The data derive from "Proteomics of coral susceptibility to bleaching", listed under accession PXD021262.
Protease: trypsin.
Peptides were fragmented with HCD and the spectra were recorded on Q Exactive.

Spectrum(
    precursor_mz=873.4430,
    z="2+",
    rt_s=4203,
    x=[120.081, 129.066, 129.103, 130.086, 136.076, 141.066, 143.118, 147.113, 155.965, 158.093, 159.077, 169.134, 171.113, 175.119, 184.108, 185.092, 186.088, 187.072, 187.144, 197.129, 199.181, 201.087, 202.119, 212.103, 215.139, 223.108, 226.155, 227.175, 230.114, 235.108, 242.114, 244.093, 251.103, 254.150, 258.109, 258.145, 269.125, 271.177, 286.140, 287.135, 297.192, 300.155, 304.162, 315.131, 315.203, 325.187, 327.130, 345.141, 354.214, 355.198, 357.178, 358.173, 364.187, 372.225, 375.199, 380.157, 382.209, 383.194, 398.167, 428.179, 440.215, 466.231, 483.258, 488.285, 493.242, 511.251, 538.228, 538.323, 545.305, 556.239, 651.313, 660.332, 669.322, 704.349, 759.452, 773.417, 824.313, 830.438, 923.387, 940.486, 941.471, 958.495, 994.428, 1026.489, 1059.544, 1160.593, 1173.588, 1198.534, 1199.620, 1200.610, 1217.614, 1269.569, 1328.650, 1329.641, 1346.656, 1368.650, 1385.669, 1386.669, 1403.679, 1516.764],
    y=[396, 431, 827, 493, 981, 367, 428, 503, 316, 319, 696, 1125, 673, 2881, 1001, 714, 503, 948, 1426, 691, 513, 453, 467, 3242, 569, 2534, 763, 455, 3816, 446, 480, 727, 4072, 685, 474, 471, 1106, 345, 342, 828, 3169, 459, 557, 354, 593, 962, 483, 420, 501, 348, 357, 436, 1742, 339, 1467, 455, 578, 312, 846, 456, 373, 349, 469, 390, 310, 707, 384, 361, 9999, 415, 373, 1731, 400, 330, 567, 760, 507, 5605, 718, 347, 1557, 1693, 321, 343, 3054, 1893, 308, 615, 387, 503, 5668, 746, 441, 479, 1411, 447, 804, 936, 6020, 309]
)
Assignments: b2 129.066, int. GT-H2O 141.066, int. IG-CO 143.118, y1-NH3 158.093, int. GT 159.077, int. IG 171.113, y1 175.119, int. QG 186.088, int. GE 187.072, int. TI-CO 187.144, int. TI-H2O 197.129, int. AE 201.087, a3 202.119, b3-H2O 212.103, int. TI 215.139, b3 230.114, int. GEG 244.093, int. GLD 286.140, y2-NH3 287.135, int. IGE 300.155, y2 304.162, b4-H2O 325.187, int. GEGT 345.141, int. IGEG 357.178, y3-NH3 358.173, y3 375.199, b5-H2O 382.209, y4 488.285, b6-H2O 511.251, y5 545.305, y6 660.332, b8-H2O 669.322, y7 773.417, y8 830.438, y9-H2O 940.486, y9-NH3 941.471, y9 958.495, y10 1059.544, y11 1160.593, y12 1217.614, y13-H2O 1328.650, y13-NH3 1329.641, y13 1346.656, y14-H2O 1385.669, y14-H2O iso1 1386.669, y14 1403.679, y15 1516.764
ID: AGTIGEGTTQGLDGLAER
Confidence in the match: 99%
Modified residues: none; Chemical formula: C71H120N22O29; Monoisotopic mass: 1744.8592 Da; Precursor error: +7.0 ppm; Matched intensity: 65%; Backbone bonds with an ion: 16 of 17; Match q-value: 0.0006; Precursor neutral mass: 1744.871 Da; Order not shown by the fragments: A1-G2